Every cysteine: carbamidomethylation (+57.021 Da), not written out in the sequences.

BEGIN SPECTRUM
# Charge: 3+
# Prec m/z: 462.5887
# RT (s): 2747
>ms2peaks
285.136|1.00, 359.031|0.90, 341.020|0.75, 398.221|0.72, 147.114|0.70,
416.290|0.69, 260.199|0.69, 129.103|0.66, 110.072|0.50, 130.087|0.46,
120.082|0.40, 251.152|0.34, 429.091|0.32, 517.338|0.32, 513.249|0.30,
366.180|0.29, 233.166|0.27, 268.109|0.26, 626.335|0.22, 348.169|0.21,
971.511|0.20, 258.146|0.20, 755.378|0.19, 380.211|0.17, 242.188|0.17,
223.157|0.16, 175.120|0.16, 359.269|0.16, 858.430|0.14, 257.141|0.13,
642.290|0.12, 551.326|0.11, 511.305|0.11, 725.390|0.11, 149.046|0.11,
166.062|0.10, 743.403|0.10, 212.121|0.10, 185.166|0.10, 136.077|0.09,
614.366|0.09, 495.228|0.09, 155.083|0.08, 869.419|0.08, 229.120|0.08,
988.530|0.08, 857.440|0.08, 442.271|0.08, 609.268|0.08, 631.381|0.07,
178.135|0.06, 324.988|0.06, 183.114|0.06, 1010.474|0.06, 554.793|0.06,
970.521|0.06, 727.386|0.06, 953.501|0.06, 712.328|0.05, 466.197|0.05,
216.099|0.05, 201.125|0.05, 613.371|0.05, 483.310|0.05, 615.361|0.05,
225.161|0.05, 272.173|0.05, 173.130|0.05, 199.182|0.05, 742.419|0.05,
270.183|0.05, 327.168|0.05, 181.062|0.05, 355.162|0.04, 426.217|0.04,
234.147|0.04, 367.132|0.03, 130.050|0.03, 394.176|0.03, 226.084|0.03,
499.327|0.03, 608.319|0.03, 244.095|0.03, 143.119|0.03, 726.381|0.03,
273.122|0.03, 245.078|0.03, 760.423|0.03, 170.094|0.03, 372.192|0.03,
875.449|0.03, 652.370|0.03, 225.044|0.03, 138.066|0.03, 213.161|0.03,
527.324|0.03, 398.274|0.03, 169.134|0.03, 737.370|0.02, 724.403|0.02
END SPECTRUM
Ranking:
- LFHLDENTGVIK, probability 0.99
Elemental formula: C63H100N16O19 | Theoretical neutral mass: 1384.7351 Da | Precursor error: +6.6 ppm | From protein: Protocadherin-20 (PCDH20, Q8N6Y1) | Position in protein: 370-381 | Taxon: Homo sapiens
Identified fragments: 110.072 (immonium H), 120.082 (immonium F), 129.103 (y1-H2O), 130.087 (y1-NH3), 147.114 (y1), 185.166 (VI-CO internal), 201.125 (LD-CO internal), 213.161 (VI internal), 216.099 (NT internal), 223.157 (HL-CO internal), 226.084 (EN-H2O internal), 229.120 (LD internal), 233.166 (a2), 242.188 (y2-H2O), 244.095 (EN internal), 245.078 (DE internal), 251.152 (HL internal), 257.141 (FH-CO internal), 258.146 (TGV internal), 260.199 (y2), 270.183 (GVI internal), 273.122 (NTG internal), 285.136 (FH internal), 359.269 (y3), 366.180 (HLD internal), 372.192 (NTGV internal), 380.211 (b3-H2O), 398.221 (b3), 416.290 (y4), 483.310 (a4), 499.327 (y5-H2O), 511.305 (b4), 513.249 (FHLD internal), 517.338 (y5), 554.793 (y10-NH3(2+)), 608.319 (b5-H2O), 613.371 (y6-H2O), 626.335 (b5), 631.381 (y6), 727.386 (a6), 737.370 (b6-H2O), 742.419 (y7-H2O), 743.403 (y7-NH3), 755.378 (b6), 760.423 (y7), 857.440 (y8-H2O), 858.430 (y8-NH3), 869.419 (b7), 875.449 (y8), 970.521 (y9-H2O), 971.511 (y9-NH3), 988.530 (y9)

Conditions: Species: Homo sapiens. The technique used to fragment the peptides was HCD.